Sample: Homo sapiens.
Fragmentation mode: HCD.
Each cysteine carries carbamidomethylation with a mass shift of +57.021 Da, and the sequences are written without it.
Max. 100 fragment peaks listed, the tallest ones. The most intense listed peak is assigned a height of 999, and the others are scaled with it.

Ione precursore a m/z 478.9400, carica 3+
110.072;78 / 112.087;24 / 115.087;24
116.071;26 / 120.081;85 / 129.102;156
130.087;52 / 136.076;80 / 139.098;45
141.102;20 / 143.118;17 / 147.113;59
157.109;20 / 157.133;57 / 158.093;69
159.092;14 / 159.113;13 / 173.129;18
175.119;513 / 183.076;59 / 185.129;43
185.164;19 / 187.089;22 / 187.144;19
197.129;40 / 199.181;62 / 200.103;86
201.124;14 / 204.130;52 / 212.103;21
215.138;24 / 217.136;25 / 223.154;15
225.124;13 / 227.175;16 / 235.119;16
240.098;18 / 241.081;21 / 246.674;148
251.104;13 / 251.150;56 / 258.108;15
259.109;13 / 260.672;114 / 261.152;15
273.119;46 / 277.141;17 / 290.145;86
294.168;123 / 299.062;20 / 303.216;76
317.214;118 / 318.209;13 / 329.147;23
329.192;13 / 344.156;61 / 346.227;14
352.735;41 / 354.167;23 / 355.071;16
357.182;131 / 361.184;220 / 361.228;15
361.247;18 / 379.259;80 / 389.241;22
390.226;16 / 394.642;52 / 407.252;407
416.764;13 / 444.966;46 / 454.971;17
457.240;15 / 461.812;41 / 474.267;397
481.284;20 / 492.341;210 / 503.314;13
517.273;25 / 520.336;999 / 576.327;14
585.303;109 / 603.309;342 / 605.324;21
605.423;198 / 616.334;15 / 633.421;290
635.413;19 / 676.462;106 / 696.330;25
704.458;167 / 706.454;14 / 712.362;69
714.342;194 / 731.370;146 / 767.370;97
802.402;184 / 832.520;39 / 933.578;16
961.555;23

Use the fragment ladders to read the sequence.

The precursor is at m/z 478.9400, its charge is 3+, and its neutral mass is 1433.798 Da.

The y ladder begins at 19.018 (water plus a proton) and is read from the C-terminus:
y1 175.119: +156.101 = R
y2 290.145: +115.026 = D
y3 361.184: +71.039 = A
y4 474.267: +113.083 = L/I
y5 603.309: +129.042 = E
y6 731.370: +128.061 = Q
y7 802.402: +71.032 = A
Beyond the last y ion, up to the whole peptide (MH+): 632.40 = residues not identified by this step

b fragments, read from the N-terminus, starting with one proton (1.007):
b2 294.168: +293.161 = a gap that may be H + R (this step gives no order)
b3 407.252: +113.084 = L/I
b4 520.336: +113.084 = L/I
b5 633.421: +113.085 = L/I
b6 704.458: +71.037 = A
b7 832.520: +128.062 = Q
b8 961.555: +129.035 = E

What the steps support is {293.161}LLLAQELADR; they leave the rest open. L is written for L/I.

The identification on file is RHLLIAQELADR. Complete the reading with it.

293.161 = RH (calculated 293.160)
Whole peptide: calculated 1433.810 Da, measured 1433.798.

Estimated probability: 90%
Fragment annotation: 110.072 [imm(H)], 112.087 [imm(R-17)], 157.109 [y1-18], 157.133 [int. IA-28], 158.093 [y1-17], 175.119 [y1], 185.129 [int. IA], 199.181 [int. LL-28], 200.103 [int. AQ], 204.130 [b3^2], 223.154 [int. HL-28], 227.175 [int. LL], 240.098 [int. QE-18], 251.150 [int. HL], 258.108 [int. QE], 260.672 [b4^2], 273.119 [y2-17], 277.141 [b2-17], 290.145 [y2], 294.168 [b2], 317.214 [b5^2], 329.147 [int. AQE], 344.156 [y3-17], 352.735 [b6^2], 357.182 [y6-18^2], 361.184 [y3], 379.259 [a3], 389.241 [b3-18], 390.226 [b3-17], 407.252 [b3], 416.764 [b7^2], 457.240 [y4-17], 474.267 [y4], 481.284 [b8^2], 492.341 [a4], 503.314 [b4-17], 520.336 [b4], 585.303 [y5-18], 603.309 [y5], 605.423 [a5], 633.421 [b5], 676.462 [a6], 704.458 [b6], 714.342 [y6-17], 731.370 [y6], 802.402 [y7], 832.520 [b7], 961.555 [b8]